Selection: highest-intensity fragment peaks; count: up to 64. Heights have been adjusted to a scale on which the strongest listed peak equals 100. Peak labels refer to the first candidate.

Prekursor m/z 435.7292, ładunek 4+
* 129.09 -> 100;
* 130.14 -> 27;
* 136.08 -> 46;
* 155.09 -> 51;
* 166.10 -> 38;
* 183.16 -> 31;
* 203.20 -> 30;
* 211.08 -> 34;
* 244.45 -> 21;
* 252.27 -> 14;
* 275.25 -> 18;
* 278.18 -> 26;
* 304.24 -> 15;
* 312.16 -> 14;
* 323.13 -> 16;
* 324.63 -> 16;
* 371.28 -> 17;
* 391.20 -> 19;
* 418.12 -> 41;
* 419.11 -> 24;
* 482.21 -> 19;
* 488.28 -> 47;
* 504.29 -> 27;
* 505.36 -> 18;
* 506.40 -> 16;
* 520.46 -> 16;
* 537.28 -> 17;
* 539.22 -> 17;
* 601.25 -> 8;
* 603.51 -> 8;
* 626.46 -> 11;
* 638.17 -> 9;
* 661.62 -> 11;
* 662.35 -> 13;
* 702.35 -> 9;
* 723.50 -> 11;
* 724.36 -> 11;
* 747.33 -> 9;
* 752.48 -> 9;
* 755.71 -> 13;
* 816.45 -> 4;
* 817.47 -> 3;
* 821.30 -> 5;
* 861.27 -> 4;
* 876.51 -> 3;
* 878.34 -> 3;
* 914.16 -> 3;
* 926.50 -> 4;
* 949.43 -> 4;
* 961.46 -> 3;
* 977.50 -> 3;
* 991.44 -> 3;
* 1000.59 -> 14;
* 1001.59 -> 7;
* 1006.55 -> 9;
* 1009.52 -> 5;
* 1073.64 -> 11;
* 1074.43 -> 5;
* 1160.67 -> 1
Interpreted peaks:
y2 278.18
y3 391.20
y4 488.28
y7 816.45
y9 1000.59
y11 2+ 626.46
y12 2+ 662.35
y14 2+ 747.33
y15 2+ 821.30
b3 304.24
b4 418.12
y1-H2O 129.09
y9 iso1 1001.59
Peptide call: VM[+15.9949]GNAGH[+57.0215]PSSLKPIMK - low / [+57.0215]-VM[+15.9949]GNAGHPSSLKPIMK - very low
Neutral mass: 1738.888 Da

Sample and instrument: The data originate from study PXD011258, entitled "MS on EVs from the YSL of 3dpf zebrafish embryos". Species of origin: Danio rerio. Recorded for this sample: material: extracellular vesicles. Enzymatic digestion was performed using trypsin. Instrument used: LTQ Orbitrap. Fragmentation used: HCD. Low-resolution MS/MS; allow 0.5 m/z on fragment masses.